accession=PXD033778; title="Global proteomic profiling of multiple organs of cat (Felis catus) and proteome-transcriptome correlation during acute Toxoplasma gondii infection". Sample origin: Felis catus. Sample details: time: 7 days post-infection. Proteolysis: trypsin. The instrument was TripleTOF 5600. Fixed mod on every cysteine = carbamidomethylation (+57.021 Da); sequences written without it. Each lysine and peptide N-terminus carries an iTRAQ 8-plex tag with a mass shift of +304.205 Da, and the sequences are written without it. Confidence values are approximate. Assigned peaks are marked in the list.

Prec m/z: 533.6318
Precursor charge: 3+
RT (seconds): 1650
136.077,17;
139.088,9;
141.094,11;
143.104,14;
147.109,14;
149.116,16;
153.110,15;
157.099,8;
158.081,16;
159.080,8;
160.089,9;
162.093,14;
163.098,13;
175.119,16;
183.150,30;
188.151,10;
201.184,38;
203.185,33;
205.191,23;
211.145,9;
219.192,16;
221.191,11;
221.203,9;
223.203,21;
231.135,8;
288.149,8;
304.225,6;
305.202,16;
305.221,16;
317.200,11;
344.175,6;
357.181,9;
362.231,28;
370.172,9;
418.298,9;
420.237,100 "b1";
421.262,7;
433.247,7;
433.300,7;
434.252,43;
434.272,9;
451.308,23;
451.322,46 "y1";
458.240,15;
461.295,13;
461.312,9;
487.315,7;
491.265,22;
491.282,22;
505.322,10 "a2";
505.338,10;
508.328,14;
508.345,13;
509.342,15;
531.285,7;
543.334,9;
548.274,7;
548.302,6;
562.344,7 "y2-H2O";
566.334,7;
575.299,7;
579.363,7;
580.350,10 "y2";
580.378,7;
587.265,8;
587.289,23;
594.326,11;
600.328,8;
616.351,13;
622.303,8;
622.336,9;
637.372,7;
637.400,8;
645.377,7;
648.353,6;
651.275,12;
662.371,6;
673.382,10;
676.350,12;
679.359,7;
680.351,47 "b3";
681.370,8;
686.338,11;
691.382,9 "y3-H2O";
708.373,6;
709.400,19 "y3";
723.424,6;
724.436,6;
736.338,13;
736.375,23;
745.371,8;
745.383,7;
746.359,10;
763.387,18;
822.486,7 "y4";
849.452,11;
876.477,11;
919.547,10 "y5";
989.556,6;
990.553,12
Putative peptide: DLM[Oxidation]PLEEK
Probability: 0.99
Not ruled out: none close
PTMs: oxidation on M3
Precursor mass error: -6.9 ppm
Explained intensity: 19%
Cleavages seen: 6 of 7
Protein: Spectrin alpha, erythrocytic 1 (SPTA1, A0ABI7X200)
Location: 1250-1257
Residues whose order the peaks leave open: L2-M3